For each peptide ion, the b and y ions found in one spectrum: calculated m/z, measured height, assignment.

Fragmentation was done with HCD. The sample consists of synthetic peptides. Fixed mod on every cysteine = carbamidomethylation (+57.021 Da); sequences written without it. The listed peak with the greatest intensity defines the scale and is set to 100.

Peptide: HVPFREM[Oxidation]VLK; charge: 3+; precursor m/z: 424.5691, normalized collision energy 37
#1 147.11  56 (y1)
#2 237.13  100 (b2)
#3 260.20  16 (y2)
#4 319.18  4 (b5^2)
#5 359.27  1 (y3)
#6 383.70  21 (b6^2)
#7 457.22  8 (b7^2)
#8 481.26  1 (b4)
#9 518.29  5 (y8^2)
#10 567.82  1 (y9^2)
#11 766.40  2 (b6)
#12 938.51  1 (y7)

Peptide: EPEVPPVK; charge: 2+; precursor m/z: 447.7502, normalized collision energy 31
#1 147.11  7 (y1)
#2 220.65  2 (y4^2)
#3 227.10  2 (b2)
#4 246.18  3 (y2)
#5 343.23  16 (y3)
#6 383.23  3 (y7^2)
#7 440.29  100 (y4)
#8 539.36  5 (y5)
#9 668.40  6 (y6)
#10 765.45  1 (y7)

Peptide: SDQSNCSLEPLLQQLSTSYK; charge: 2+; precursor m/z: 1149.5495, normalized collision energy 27
#1 147.11  6 (y1)
#2 310.18  6 (y2)
#3 397.21  10 (y3)
#4 498.26  9 (y4)
#5 585.29  23 (y5)
#6 692.23  7 (b6)
#7 698.37  11 (y6)
#8 826.43  13 (y7)
#9 954.49  20 (y8)
#10 1021.39  14 (b9)
#11 1067.57  13 (y9)
#12 1277.71  100 (y11)
#13 1406.75  43 (y12)
#14 1519.84  15 (y13)
#15 1606.87  16 (y14)

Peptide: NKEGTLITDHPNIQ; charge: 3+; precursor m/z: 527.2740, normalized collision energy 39
#1 147.08  100 (y1)
#2 243.15  28 (b2)
#3 260.16  15 (y2)
#4 372.19  22 (b3)
#5 471.26  23 (y4)
#6 530.26  16 (b5)
#7 555.28  4 (b10^2)
#8 603.81  3 (b11^2)
#9 608.32  10 (y5)
#10 643.34  28 (b6)
#11 660.83  7 (b12^2)
#12 756.43  3 (b7)
#13 824.39  17 (y7)
#14 937.47  4 (y8)
#15 972.50  5 (b9)
#16 1109.56  7 (b10)